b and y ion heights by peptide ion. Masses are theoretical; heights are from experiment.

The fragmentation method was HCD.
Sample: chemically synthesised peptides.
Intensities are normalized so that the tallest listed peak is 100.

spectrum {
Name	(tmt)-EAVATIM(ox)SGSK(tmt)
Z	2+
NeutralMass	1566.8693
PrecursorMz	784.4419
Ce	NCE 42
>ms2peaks
- [359.213:76] "b1"
- [376.276:28] "y1"
- [430.250:100] "b2"
- [463.308:13] "y2"
- [520.329:33] "y3"
- [529.318:71] "b3"
- [600.355:52] "b4"
- [605.339:1] "y10^2"
- [607.361:30] "y4"
- [701.403:42] "b5"
- [754.397:3] "y5"
- [814.487:12] "b6"
- [1039.566:1] "y8"
}

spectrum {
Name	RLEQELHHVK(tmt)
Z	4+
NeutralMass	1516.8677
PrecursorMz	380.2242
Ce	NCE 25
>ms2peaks
- [238.176:6] "y2^2"
- [250.492:4] "y4^3"
- [264.150:3] "b4^2"
- [270.192:100] "b2"
- [288.187:21] "y5^3"
- [306.705:58] "y3^2"
- [328.672:2] "b5^2"
- [375.235:100] "y4^2"
- [376.276:73] "y1"
- [399.235:89] "b3"
- [431.777:49] "y5^2"
- [454.596:2] "y9^3"
- [475.344:54] "y2"
- [496.298:49] "y6^2"
- [522.273:8] "b8^2"
- [527.294:39] "b4"
- [560.327:11] "y7^2"
- [612.403:53] "y3"
- [656.336:24] "b5"
- [749.462:3] "y4"
- [769.420:2] "b6"
- [906.479:10] "b7"
}

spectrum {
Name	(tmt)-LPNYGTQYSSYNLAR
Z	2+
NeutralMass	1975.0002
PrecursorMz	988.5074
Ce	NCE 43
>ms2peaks
- [175.119:64] "y1"
- [246.156:15] "y2"
- [343.254:100] "b1"
- [440.307:5] "b2"
- [473.283:9] "y4"
- [554.350:22] "b3"
- [636.346:8] "y5"
- [717.413:6] "b4"
- [723.378:10] "y6"
- [774.435:8] "b5"
- [810.410:12] "y7"
- [875.482:7] "b6"
- [973.474:11] "y8"
- [1003.541:7] "b7"
- [1101.532:6] "y9"
- [1166.604:1] "b8"
- [1202.580:4] "y10"
- [1253.636:1] "b9"
- [1259.601:7] "y11"
- [1422.665:3] "y12"
- [1633.760:5] "y14"
}

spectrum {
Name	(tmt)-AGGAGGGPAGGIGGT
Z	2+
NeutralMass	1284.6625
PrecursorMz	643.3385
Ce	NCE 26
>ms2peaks
- [120.066:3] "y1"
- [177.087:5] "y2"
- [234.108:5] "y3"
- [301.207:2] "b1"
- [347.193:10] "y4"
- [404.214:10] "y5"
- [415.250:2] "b3"
- [461.235:20] "y6"
- [486.287:13] "b4"
- [543.309:8] "b5"
- [600.330:15] "b6"
- [629.325:10] "y8"
- [657.352:44] "b7"
- [686.347:5] "y9"
- [800.390:3] "y11"
- [825.442:51] "b9"
- [882.463:26] "b10"
- [939.485:100] "b11"
- [1052.569:44] "b12"
- [1109.590:10] "b13"
}

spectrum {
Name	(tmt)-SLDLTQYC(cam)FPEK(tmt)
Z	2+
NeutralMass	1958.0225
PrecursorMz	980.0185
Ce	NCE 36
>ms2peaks
- [317.202:26] "b1"
- [376.276:58] "y1"
- [430.286:17] "b2"
- [545.313:100] "b3"
- [602.371:99] "y3"
- [658.397:28] "b4"
- [749.440:31] "y4"
- [759.445:22] "b5"
- [887.504:40] "b6"
- [909.470:25] "y5"
- [1050.567:25] "b7"
- [1072.533:25] "y6"
- [1200.592:10] "y7"
- [1210.598:20] "b8"
- [1301.640:13] "y8"
- [1357.666:16] "b9"
- [1414.724:18] "y9"
- [1529.751:6] "y10"
}

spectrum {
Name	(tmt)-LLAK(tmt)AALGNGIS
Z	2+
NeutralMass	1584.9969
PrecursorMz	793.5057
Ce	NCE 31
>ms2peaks
- [219.134:1] "y2"
- [343.254:14] "b1"
- [447.220:1] "y5"
- [456.338:12] "b2"
- [513.857:25] "b6^2"
- [527.375:6] "b3"
- [560.304:3] "y6"
- [570.399:41] "b7^2"
- [598.910:14] "b8^2"
- [655.932:37] "b9^2"
- [684.442:93] "b10^2"
- [702.378:1] "y8"
- [740.984:100] "b11^2"
- [884.633:5] "b4"
- [955.670:5] "b5"
- [1026.708:6] "b6"
- [1059.636:4] "y9"
- [1130.673:6] "y10"
- [1139.792:5] "b7"
- [1243.757:6] "y11"
}